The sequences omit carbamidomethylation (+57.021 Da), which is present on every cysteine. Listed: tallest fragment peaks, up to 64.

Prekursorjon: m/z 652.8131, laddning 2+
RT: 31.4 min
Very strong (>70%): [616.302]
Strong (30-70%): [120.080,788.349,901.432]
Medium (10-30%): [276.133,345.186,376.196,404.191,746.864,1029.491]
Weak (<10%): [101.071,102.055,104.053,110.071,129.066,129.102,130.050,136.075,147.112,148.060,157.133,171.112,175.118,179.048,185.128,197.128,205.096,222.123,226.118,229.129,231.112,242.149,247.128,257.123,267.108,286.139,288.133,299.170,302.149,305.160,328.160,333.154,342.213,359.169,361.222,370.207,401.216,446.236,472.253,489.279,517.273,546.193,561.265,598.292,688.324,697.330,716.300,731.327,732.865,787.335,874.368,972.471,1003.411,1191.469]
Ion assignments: {"y1 +R": 175.118, "y3 +P[+15.9949]G": 345.186, "y4 +T": 446.236, "y6 +P[+15.9949]G": 616.302, "y7 +D": 731.327, "y8 +G": 788.349, "y9 +L": 901.432, "y10 +A": 972.471, "y11 +G": 1029.491, "b2 +GA": 129.066, "b3 +F": 276.133, "b4 +G": 333.154, "b5 +A": 404.191, "b6 +L": 517.273, "y3-NH3": 328.160, "y6-H2O": 598.292, "a2": 101.071, "a4": 305.160, "a5": 376.196, "a6": 489.279, "int AL-CO": 157.133, "int LG": 171.112, "int AL": 185.128, "int FG": 205.096, "int GAL": 242.149, "int LGD": 286.139, "int GALG": 299.170, "imm(F)": 120.080}
Candidates, best first:
#1 GAFGALGDP[+15.9949]GTP[+15.9949]GR [0.75]
#2 something unlisted [0.25]

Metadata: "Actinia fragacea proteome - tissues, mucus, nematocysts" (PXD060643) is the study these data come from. The specimen is from Actinia fragacea. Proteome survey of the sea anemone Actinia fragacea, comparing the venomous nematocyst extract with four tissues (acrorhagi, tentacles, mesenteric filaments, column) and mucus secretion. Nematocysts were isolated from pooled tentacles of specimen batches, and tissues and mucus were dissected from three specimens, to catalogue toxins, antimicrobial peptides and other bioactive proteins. Recorded for this sample: extract: SDT buffer protein extract, trypsin digest. Protease for the digest: trypsin. For these measurements the instrument was Q Exactive HF and fragmentation was done by HCD.